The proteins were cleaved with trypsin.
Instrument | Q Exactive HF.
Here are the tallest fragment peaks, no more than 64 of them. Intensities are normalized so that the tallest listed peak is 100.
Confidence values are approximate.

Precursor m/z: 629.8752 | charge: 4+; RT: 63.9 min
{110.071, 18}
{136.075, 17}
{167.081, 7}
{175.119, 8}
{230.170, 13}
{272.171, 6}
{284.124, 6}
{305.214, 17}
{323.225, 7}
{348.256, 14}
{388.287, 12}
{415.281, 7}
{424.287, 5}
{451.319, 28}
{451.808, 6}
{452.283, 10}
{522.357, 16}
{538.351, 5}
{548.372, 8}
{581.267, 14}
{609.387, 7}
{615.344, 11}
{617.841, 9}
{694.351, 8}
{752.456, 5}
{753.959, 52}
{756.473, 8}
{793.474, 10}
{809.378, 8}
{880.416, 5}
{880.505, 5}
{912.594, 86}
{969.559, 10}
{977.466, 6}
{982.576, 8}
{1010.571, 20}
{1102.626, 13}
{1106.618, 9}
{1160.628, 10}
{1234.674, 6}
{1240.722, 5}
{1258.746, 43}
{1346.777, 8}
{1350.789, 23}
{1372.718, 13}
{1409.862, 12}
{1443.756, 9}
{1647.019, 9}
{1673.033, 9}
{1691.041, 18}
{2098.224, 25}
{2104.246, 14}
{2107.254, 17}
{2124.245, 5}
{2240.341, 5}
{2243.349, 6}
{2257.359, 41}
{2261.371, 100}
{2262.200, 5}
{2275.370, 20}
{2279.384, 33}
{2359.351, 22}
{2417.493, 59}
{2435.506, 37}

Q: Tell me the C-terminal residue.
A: That is lysine (K).

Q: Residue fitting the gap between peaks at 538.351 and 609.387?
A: A gap of 71.036 fits alanine (A), residue mass 71.037.

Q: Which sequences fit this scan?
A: (tmtpro)-VAVVRT(ph)PPK(tmtpro)SPSASK(tmtpro)
Conf.: 0.99

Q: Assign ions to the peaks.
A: 305.214 (intact tag), 415.281 (b5 2+), 451.319 (y1), 538.351 (y2), 609.387 (y3), 615.344 (y11 3+), 753.959 (y9 2+), 793.474 (y5), 880.505 (y6), 912.594 (b6-H3PO4), 982.576 (a6), 1010.571 (b6), 1258.746 (parent 2+), 1409.862 (y8)

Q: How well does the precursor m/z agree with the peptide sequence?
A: The calculated m/z equals 629.8750; accordingly, the error equals +0.3 ppm.

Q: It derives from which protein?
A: Microtubule-associated protein tau (Mapt, P19332), residues 537 to 551; it is shared, with other genes numbering 1.

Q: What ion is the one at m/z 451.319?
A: The peak at m/z 451.319 comes from y1, that is, the last residue (K), charge 1+.